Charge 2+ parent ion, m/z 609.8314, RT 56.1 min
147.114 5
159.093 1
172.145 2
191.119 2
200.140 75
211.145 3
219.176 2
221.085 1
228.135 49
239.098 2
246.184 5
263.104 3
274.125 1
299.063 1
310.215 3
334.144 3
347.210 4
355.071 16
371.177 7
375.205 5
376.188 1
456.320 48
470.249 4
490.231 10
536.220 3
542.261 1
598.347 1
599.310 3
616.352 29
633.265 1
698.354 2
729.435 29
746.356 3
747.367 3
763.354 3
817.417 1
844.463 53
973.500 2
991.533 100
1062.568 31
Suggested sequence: K(fo)AFDIC(cam)PLVK 90%
Calculated mass: 1217.6478 Da; Mass error: +0.3 ppm; Intensity explained: 91%; Bonds covered: 8 of 9; Residues the ladder does not order: P7-L8
Labelled peaks:
* 991.533 = y8+
* 200.140 = a2+
* 844.463 = y7+
* 228.135 = b2+
* 456.320 = y4+
* 1062.568 = y9+
* 616.352 = y5+
* 729.435 = y6+
* 490.231 = b4+
* 371.177 = int. IC(cam)P
* 147.114 = y1+
* 375.205 = b3+
* 246.184 = y2+
* 470.249 = int. C(cam)PLV
* 347.210 = a3+
* 310.215 = int. PLV
* 263.104 = int. FD
* 211.145 = int. PL
* 763.354 = b6+
* 334.144 = int. AFD
* 536.220 = int. FDIC(cam)
* 274.125 = int. IC(cam)
* 376.188 = int. FDI

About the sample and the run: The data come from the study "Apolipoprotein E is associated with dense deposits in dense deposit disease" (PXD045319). Sample from Homo sapiens. Recorded for this sample: material: laser-microdissected glomeruli (FFPE kidney biopsy); clinical group: dense deposit disease. Digestion enzyme: trypsin.